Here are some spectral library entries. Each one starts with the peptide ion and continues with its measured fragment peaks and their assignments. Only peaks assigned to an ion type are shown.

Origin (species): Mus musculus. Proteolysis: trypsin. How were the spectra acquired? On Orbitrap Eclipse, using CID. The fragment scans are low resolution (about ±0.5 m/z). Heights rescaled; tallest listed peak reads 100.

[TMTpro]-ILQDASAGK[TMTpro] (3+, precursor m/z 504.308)
333.66 5 y4²⁺
423.28 15 b5²⁺
433.24 3 y1-H2O
451.29 27 y1
452.29 3 y1 13C
457.92 15 b6-H2O²⁺
466.87 36 b6²⁺
493.39 100 b7-H2O²⁺
498.37 12 p-H2O³⁺
508.38 11 y2
531.01 39 b8²⁺
547.34 6 y8²⁺
579.38 10 y3
666.37 5 y4
Confidence in the match: high

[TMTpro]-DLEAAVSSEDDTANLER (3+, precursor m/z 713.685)
304.23 14 y2
417.31 22 y3
531.24 60 y4
594.95 37 b9-H2O²⁺
602.28 23 y5
609.90 16 y11-H2O²⁺
769.65 44 b12²⁺
796.03 78 b13-H2O²⁺
804.51 45 b5
903.47 44 b6
918.89 100 b15²⁺
933.47 26 y8
983.39 44 b16²⁺
990.56 15 b7
1062.43 18 y9
1236.71 26 y11
Confidence in the match: high